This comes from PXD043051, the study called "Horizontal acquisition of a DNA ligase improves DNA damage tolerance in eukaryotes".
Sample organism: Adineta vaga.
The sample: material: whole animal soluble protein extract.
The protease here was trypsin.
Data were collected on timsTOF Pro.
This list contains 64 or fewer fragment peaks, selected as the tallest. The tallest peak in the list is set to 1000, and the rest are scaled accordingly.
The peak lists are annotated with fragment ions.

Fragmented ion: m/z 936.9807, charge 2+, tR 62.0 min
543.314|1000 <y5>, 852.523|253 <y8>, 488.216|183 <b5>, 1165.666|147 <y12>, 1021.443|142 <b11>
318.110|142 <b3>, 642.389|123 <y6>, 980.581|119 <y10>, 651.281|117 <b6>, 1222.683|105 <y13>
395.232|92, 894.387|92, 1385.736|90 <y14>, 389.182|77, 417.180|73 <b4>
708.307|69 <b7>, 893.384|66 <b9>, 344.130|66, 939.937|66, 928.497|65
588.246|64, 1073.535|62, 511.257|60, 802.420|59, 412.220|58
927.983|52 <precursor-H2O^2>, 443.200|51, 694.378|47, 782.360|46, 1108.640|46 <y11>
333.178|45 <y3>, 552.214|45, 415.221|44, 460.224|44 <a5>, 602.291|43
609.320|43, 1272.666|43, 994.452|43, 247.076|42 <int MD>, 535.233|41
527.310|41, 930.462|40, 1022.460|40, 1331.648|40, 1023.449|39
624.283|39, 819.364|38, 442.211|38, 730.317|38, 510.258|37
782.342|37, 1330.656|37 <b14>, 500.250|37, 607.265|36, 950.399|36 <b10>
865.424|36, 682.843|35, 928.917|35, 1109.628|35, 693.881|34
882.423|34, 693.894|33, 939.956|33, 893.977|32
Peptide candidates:
#1 AMDVAYGGQGAPIVPIGEK (99%)
Mods: none
Elemental formula: C83H133N21O26S
Calculated mass: 1871.9451 Da
Error: +0.9 ppm
Intensity explained: 59%
Bonds covered: 12 of 18
Observed mass: 1871.947 Da